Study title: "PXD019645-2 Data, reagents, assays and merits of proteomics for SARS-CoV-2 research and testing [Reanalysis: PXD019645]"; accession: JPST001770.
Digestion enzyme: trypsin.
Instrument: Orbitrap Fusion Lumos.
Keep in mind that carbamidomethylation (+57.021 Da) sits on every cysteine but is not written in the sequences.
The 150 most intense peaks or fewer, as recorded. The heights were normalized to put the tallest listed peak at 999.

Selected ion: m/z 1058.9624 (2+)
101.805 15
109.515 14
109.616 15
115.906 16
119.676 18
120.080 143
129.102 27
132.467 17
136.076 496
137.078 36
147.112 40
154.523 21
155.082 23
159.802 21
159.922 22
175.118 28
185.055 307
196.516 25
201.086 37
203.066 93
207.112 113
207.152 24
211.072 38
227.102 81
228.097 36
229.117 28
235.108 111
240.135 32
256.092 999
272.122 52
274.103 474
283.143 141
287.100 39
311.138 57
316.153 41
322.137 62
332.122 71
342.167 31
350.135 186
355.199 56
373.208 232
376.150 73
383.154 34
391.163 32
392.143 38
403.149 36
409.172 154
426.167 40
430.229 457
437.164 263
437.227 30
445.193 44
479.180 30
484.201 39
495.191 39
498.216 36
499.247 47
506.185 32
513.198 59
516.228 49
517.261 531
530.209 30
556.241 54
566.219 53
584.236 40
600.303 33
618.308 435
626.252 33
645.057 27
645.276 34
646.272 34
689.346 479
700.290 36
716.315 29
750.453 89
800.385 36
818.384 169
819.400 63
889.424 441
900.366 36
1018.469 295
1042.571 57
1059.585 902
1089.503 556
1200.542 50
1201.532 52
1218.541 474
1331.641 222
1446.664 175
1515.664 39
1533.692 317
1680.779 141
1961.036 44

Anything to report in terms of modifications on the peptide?
No modification to report.

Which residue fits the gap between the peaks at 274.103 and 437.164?
The spacing comes out at 163.061. That corresponds to tyrosine (Y), residue mass 163.063.

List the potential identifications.
#1 DSAYFSDLEAEAEATSGPEK 0.99

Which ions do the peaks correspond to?
256.092 -> b3-H2O, 1089.503 -> y11, 517.261 -> y5, 136.076 -> immonium Y, 689.346 -> y7, 274.103 -> b3, 1218.541 -> y12, 430.229 -> y4, 889.424 -> y9, 618.308 -> y6, 1533.692 -> y15, 185.055 -> b2-H2O, 1018.469 -> y10, 437.164 -> b4, 373.208 -> y3, 1331.641 -> y13, 350.135 -> internal-FSD, 1446.664 -> y14, 818.384 -> y8, 409.172 -> a4, 120.080 -> immonium F, 283.143 -> internal-YF-CO, 207.112 -> internal-AY-CO, 235.108 -> internal-AY, 203.066 -> b2, 227.102 -> internal-PE, 332.122 -> internal-FSD-H2O, 322.137 -> internal-SAY, 513.198 -> internal-YFSD, 311.138 -> internal-YF, 355.199 -> y3-H2O, 556.241 -> a5, 566.219 -> b5-H2O, 1201.532 -> y12-NH3, 272.122 -> internal-AEA, 1200.542 -> y12-H2O, 499.247 -> y5-H2O, 445.193 -> internal-SDLE, 316.153 -> internal-SDL, 584.236 -> b5, 147.112 -> y1, 1515.664 -> y15-H2O, 201.086 -> internal-EA, 800.385 -> y8-H2O, 137.078 -> immonium Y isotope, 600.303 -> y6-H2O, 229.117 -> internal-DL, 129.102 -> y1-H2O, 155.082 -> internal-GP

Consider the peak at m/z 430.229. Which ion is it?
The peak at m/z 430.229 comes from y4, that is, the last 4 residues (GPEK), charge 1+.

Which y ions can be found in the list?
y1, y3, y4, y5, y6, y7, y8, y9, y10, y11, y12, y13, y14 and y15.